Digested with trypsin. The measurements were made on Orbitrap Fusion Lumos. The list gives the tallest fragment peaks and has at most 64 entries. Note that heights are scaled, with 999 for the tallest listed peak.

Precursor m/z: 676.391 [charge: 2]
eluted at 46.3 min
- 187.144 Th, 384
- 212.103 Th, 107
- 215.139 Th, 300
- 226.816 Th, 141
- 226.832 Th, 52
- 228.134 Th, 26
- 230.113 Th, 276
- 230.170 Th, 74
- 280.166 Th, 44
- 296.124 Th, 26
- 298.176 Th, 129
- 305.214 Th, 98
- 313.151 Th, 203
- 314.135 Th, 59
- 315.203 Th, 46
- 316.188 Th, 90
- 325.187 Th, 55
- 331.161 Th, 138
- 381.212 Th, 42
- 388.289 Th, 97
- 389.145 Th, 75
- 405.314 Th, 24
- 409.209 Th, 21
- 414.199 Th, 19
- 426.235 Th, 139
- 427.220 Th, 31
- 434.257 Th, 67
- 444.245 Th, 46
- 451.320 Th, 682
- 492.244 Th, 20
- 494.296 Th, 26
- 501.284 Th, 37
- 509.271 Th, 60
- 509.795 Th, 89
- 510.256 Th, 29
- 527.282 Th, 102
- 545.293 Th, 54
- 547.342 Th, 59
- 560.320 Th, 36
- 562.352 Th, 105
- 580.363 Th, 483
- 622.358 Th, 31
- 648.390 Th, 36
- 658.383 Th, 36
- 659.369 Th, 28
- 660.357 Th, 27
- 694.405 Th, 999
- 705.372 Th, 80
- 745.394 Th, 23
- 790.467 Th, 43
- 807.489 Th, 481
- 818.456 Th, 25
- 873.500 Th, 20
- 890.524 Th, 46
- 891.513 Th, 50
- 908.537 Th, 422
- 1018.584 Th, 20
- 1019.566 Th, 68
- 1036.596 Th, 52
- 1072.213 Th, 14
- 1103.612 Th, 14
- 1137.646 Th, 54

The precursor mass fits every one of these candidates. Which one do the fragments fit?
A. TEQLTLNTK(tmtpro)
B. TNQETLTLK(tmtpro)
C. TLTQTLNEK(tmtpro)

Candidate C, TLTQTLNEK(tmtpro). Matched fragment ions of the b and y series: 1 for A, 1 for B and 12 for C.

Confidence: near certain, 99%
Marked peaks:
187.144 a2
212.103 int(TQ-H2O)
215.139 b2
228.134 int(LN)
230.113 int(TQ)
298.176 b3-H2O
305.214 whole tag
313.151 int(TQT-H2O)
316.188 b3
331.161 int(TQT)
426.235 b4-H2O
427.220 b4-NH3
444.245 b4
451.320 y1
509.795 y6-H2O++
527.282 b5-H2O
545.293 b5
560.320 y7-H2O++
562.352 y2-H2O
580.363 y2
658.383 b6
694.405 y3
790.467 y4-NH3
807.489 y4
890.524 y5-H2O
891.513 y5-NH3
908.537 y5
1018.584 y6-H2O
1019.566 y6-NH3
1036.596 y6
1137.646 y7